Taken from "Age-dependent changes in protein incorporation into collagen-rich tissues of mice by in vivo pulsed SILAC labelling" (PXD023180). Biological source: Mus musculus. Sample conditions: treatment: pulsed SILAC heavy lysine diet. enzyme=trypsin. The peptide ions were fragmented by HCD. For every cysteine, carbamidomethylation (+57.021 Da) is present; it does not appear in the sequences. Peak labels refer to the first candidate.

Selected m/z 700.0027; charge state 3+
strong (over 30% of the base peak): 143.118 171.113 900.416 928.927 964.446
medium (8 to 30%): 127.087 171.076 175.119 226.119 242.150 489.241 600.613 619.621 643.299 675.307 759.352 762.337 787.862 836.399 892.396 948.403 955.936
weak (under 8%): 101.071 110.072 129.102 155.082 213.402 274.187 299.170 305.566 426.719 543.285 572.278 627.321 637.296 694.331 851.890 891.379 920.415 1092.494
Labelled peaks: 175.119 [y1 +R], 489.241 [y4 +QGE], 675.307 [y6 +GE], 762.337 [y7 +S], 891.379 [y8 +E], 948.403 [y9 +G], 759.352 [y14^2], 787.862 [y15^2 +G], 851.890 [y16^2 +Q], 900.416 [y17^2 +P], 928.927 [y18^2 +G], 619.621 [y18^3], 964.446 [y19^2 +A], 643.299 [y19^3], 171.113 [b2 +GI], 242.150 [b3 +A], 299.170 [b4 +G], 920.415 [y18-17^2], 955.936 [y19-17^2], 143.118 [a2], 694.331 [prec-17^3], 127.087 [int GP-28], 155.082 [int GP], 171.076 [int GP(+15.99)], 226.119 [int PQ], 627.321 [int P(+15.99)RGDKG], 101.071 [immonium Q]
Interpretation: GIAGPQGP(+15.99)RGDKGESGEQGER
Chance of being right: 0.65
Neutral mass: 2096.986 Da